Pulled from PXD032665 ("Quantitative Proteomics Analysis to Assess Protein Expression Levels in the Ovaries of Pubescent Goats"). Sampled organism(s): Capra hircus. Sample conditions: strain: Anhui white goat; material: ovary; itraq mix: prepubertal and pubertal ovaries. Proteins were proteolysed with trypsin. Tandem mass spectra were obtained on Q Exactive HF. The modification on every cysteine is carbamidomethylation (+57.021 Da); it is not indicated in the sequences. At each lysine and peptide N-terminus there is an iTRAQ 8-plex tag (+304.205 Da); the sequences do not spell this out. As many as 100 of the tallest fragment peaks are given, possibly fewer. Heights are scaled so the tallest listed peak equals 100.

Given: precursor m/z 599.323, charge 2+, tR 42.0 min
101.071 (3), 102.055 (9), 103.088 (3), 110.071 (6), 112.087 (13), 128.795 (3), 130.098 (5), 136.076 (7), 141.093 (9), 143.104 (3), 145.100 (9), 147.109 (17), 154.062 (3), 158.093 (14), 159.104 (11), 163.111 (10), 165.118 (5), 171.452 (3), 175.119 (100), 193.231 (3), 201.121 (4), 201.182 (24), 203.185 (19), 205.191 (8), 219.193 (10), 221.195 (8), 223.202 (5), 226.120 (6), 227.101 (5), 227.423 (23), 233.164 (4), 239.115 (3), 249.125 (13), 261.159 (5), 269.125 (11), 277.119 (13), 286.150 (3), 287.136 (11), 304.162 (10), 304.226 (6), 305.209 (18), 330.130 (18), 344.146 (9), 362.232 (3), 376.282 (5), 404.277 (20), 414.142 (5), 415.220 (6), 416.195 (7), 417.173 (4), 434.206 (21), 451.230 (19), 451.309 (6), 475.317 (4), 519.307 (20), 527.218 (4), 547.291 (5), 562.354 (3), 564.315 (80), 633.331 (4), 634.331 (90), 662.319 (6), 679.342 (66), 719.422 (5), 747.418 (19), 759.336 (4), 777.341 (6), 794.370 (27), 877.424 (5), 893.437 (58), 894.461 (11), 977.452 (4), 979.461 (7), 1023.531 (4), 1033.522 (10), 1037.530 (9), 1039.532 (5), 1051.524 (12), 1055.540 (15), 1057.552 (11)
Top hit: VDDLFER
Confidence: 0.55
Could also be: DVDLFER (0.20)
The peaks leave doubt about the order of one residue pair.
Ions assigned for the leading candidate:
ion	m/z
y1	175.119
y2	304.162
y3	451.230
y4	564.315
y5	679.342
y6	794.370
b1	404.277
b2	519.307
b3	634.331
b4	747.418
b6	1023.531
y1-NH3	158.093
y2-H2O	286.150
y2-NH3	287.136
y3-NH3	434.206
y4-NH3	547.291
y5-NH3	662.319
y6-NH3	777.341
a1	376.282
a4	719.422
int. LF-CO	233.164
int. FE-CO	249.125
int. LF	261.159
int. FE	277.119
int. DDL	344.146
immonium E	102.055
immonium R-NH3	112.087